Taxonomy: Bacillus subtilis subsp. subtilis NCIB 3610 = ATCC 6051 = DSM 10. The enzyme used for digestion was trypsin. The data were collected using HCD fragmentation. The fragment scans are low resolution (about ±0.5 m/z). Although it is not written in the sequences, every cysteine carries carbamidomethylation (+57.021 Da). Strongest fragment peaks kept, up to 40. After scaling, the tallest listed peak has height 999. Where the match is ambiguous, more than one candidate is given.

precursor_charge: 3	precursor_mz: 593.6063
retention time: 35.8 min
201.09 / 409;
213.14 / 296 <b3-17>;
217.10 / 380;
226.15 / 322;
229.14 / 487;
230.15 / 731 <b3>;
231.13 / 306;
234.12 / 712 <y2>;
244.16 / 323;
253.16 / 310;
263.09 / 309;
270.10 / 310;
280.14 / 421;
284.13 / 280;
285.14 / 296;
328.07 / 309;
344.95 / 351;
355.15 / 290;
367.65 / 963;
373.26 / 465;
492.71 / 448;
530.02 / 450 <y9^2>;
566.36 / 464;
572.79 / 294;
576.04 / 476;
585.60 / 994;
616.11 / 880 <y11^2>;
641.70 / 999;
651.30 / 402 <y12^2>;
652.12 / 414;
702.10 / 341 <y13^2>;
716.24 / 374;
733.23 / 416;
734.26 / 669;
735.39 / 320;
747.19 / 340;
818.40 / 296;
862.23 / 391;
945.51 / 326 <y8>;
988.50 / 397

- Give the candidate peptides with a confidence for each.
  1. GGDM[Oxidation]TAGDIAEHFNISK [confident]